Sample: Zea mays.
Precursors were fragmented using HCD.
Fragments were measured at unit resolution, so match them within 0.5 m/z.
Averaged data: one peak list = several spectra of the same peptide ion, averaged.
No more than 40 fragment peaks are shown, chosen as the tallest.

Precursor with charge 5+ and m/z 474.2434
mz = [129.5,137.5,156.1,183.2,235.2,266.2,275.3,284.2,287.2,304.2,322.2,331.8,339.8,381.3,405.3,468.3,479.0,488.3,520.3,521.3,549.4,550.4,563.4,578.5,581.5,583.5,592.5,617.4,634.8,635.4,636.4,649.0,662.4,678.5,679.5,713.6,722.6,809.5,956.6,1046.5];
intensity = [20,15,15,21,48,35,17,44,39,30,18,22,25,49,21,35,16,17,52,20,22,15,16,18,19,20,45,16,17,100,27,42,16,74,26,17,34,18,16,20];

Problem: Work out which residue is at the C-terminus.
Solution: K (lysine).

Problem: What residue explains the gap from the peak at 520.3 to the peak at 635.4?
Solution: The observed gap, 115.1, agrees with the residue mass of aspartate (D), 115.0.

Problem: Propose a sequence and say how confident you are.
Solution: FRTDDPDQAHLFFVPISPHK [confident]

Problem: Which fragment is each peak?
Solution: 284.2: y2 | 381.3: y3 | 468.3: y4 | 581.5: y5 | 678.5: y6 | 339.8: y6^2 | 578.5: y15^3 | 304.2: b2 | 405.3: b3 | 520.3: b4 | 635.4: b5 | 488.3: b8^2 | 1046.5: b9 | 592.5: b10^2 | 649.0: b11^2 | 722.6: b12^2 | 266.2: y2-H2O | 563.4: y5-H2O | 809.5: y14-H2O^2 | 287.2: b2-NH3 | 583.5: b10-H2O^2 | 713.6: b12-H2O^2 | 521.3: b4 iso1 | 636.4: b5 iso1 | 679.5: y6 iso1

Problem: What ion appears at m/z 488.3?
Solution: The signal at m/z 488.3 corresponds to b8^2, namely the first 8 residues (FRTDDPDQ), charge 2+.

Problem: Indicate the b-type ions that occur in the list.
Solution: b2, b3, b4, b5, b8, b9, b10, b11 and b12.